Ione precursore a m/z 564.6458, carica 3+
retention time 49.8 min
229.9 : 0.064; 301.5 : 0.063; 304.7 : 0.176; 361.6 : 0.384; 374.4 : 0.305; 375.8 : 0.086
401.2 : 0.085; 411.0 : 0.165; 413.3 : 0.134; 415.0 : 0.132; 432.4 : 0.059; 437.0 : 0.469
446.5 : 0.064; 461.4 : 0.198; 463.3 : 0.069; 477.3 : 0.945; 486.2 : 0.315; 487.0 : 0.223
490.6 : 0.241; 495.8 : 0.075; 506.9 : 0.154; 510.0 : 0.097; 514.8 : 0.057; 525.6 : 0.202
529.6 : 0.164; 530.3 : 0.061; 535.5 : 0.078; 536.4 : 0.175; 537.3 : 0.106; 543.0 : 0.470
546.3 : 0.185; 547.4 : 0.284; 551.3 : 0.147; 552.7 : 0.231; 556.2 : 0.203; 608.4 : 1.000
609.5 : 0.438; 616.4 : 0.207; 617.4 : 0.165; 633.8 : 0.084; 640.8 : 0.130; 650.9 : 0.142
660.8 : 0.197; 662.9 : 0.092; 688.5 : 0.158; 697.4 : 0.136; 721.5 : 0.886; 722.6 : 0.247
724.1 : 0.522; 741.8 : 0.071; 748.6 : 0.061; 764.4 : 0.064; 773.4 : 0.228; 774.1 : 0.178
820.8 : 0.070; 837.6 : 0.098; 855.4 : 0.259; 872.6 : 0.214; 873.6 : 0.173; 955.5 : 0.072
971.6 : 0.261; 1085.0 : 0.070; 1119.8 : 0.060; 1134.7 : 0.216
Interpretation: VEAIAATDTVLFSGAVK
Match probability: 90%
Modified residues: none | Elemental formula: C76H126N18O25 | Precursor mass error: +0.8 ppm | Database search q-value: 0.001 | From protein: Leucine-binding protein domain-containing protein (ACA1_279470, L8H749) | Position in protein: 551-567 | Neutral mass: 1690.916 Da | Cleavage: one end was not made by the enzyme | Residues whose order the peaks leave open: V1-I4, A5-T9, G14-A15, V16-K17
Peak labels:
- y_4, 374.4
- y_5, 461.4
- y_6, 608.4
- y_7, 721.5
- y_7^2+, 361.6
- y_8, 820.8
- y_8^2+, 411.0
- y_13^2+, 640.8
- b_4, 413.3
- b_9, 872.6
- b_9^2+, 437.0
- b_10, 971.6
- b_10^2+, 486.2
- b_11^2+, 543.0
- b_12^2+, 616.4
- b_15^2+, 724.1
- y_10-18^2+, 510.0
- b_10-18^2+, 477.3
- b_16-18^2+, 764.4
- y_6 isotope, 609.5
- y_7 isotope, 722.6

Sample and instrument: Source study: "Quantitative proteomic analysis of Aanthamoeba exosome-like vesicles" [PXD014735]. The sample analysed here came from Acanthamoeba castellanii. The protein sample was treated with trypsin for digestion. Which instrument and fragmentation? LTQ Orbitrap and CID. Fragment tolerance: 0.5 m/z.